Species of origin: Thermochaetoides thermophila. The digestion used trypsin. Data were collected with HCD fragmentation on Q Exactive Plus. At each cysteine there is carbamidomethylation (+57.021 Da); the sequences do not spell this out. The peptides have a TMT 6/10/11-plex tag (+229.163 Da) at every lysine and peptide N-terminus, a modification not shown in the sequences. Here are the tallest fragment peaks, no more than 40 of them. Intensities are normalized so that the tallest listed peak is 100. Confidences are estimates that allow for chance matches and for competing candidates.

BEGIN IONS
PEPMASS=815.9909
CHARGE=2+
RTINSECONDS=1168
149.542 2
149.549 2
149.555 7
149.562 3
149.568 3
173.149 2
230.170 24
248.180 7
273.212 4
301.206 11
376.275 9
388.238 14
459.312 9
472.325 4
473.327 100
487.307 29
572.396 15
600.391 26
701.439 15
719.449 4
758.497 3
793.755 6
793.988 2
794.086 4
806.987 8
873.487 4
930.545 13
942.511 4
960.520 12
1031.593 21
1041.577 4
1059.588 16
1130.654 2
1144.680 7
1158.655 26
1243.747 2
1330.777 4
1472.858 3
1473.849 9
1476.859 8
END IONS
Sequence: ASVITN(deam)GSVVPK
Match probability: 90%
Modifications: deamidation on N6
Calculated monoisotopic mass: 1629.9707 Da
Share of listed intensity explained: 85%
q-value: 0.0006
Observed mass: 1629.967 Da
Annotation: 376.28 y1, 473.33 y2, 572.40 y3, 758.50 y5, 930.55 y7, 1031.59 y8, 1144.68 y9, 1243.75 y10, 1330.78 y11, 301.21 b1, 388.24 b2, 487.31 b3, 600.39 b4, 701.44 b5, 873.49 b7, 960.52 b8, 1059.59 b9, 1158.66 b10, 942.51 b8-H2O, 1041.58 b9-H2O, 273.21 a1, 459.31 a3, 1130.65 a10, 806.99 precursor-H2O++, 230.17 intact tag